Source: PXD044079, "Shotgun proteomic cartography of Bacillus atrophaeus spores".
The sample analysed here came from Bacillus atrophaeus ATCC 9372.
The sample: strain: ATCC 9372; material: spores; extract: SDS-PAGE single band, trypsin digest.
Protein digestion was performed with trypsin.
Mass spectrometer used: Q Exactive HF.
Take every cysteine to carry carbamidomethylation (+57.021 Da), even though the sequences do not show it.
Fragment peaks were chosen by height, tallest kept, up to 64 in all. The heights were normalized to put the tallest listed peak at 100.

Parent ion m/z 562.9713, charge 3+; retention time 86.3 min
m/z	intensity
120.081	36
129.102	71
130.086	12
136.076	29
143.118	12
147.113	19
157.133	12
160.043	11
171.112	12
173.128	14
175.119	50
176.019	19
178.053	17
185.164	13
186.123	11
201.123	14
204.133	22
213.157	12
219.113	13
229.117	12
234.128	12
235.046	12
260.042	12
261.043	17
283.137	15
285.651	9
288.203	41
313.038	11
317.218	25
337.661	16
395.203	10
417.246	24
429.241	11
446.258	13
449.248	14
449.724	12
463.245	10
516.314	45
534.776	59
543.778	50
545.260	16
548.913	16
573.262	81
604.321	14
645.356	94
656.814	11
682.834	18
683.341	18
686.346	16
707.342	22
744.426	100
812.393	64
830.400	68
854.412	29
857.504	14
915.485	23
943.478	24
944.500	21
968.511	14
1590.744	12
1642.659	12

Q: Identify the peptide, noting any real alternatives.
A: REASEIGSIVEVEIR (0.99)

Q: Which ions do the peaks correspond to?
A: 744.426 -> y6, 645.356 -> y5, 573.262 -> b5, 830.400 -> b8, 812.393 -> b8-H2O, 175.119 -> y1, 516.314 -> y4, 288.203 -> y2, 943.478 -> b9, 417.246 -> y3, 915.485 -> a9, 686.346 -> b6, 173.128 -> internal SI-CO, 201.123 -> internal SI, 857.504 -> y7, 185.164 -> internal IV-CO, 143.118 -> internal IG-CO, 171.112 -> internal IG, 213.157 -> internal IV, 229.117 -> internal VE, 463.245 -> b9-H2O²⁺